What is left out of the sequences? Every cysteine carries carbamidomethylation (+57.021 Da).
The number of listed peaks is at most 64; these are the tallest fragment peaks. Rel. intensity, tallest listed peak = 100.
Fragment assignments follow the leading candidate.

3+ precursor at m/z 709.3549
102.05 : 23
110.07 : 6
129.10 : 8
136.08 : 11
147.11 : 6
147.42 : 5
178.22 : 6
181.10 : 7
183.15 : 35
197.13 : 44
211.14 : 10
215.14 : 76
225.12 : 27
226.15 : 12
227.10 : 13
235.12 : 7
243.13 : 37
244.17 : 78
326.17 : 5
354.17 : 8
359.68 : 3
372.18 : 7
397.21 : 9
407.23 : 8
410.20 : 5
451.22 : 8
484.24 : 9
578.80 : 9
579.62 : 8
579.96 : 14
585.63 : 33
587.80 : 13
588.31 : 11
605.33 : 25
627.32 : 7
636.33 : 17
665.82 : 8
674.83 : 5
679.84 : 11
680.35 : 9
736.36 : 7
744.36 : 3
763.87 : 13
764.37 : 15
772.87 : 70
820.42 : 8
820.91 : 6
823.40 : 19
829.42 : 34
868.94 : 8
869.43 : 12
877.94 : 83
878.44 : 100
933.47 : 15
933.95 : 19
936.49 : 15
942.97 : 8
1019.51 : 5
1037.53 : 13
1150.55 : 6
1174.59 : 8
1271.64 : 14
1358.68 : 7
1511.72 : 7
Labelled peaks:
ion	m/z
y1	147.11
y2	244.17
y3	407.23
y5	605.33
y6	736.36
y7	823.40
y8	936.49
y9	1037.53
y10	1174.59
y10^2+	587.80
y11	1271.64
y11^2+	636.33
y12	1358.68
y12^2+	679.84
y13^2+	744.36
y14^2+	772.87
y15^2+	829.42
y16^2+	877.94
y16^3+	585.63
b2	243.13
b3	372.18
y1-H2O	129.10
y2-H2O	226.15
y5-NH3	588.31
y6-H2O^2+	359.68
y9-H2O	1019.51
y10-H2O^2+	578.80
y11-H2O^2+	627.32
y14-H2O^2+	763.87
y14-NH3^2+	764.37
y15-H2O^2+	820.42
y15-NH3^2+	820.91
y16-H2O^2+	868.94
y16-NH3^2+	869.43
y17-H2O^2+	933.47
y17-NH3^2+	933.95
b2-H2O	225.12
b3-H2O	354.17
b4-H2O	451.22
a1	102.05
a2	215.14
int PL-CO	183.15
int PL	211.14
int EP	227.10
int PH	235.12
int EPLG	397.21
int PLGES	484.24
imm. H	110.07
imm. Y	136.08
y12^2+ iso1	680.35
y16^2+ iso1	878.44
Assignment: ELEPLGESPHTLSMPTYPK (prob. 99%)
Modifications: none; Calculated mass: 2125.0402 Da; Error: +1.3 ppm; Explained intensity: 89%; Bonds covered: 16 of 18

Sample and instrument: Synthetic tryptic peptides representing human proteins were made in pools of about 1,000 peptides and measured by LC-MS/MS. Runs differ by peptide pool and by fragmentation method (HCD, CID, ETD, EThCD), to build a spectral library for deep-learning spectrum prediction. The sample: run type: standard; material: synthetic tryptic peptide pool. Instrument and fragmentation method: Orbitrap Fusion ETD, HCD. Sample: chemically synthesised peptides.